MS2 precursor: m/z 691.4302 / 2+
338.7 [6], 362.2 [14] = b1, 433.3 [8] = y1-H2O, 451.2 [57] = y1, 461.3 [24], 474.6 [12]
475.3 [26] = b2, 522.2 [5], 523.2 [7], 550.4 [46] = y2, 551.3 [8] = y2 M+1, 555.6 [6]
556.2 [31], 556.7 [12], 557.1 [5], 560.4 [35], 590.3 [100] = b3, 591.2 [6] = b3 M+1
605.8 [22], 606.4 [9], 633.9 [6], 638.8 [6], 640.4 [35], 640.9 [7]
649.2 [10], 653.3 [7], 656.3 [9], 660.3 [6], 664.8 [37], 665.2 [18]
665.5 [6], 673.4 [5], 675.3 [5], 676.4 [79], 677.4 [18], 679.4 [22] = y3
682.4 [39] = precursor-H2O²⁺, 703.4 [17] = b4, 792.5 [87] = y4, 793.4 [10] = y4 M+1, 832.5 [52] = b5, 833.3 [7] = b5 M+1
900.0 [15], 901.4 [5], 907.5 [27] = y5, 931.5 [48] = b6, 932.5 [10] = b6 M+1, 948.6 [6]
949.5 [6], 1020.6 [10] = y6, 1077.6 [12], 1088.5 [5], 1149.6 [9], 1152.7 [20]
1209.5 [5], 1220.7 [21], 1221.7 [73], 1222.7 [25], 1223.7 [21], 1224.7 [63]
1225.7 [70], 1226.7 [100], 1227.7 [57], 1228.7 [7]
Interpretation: (+304.21)-GIDLEVK(+304.21) (0.50); alternatively (+304.21)-GLDLEVK(+304.21) (0.50)
These differ only by I and L, which have the same mass.

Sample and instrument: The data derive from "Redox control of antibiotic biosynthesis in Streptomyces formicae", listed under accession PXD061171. organism=Streptomyces formicae. Protease used: trypsin. Mass spectrometer: Orbitrap Eclipse. Fragmentation method: CID. Fragments were measured at unit resolution, so match them within 0.5 m/z.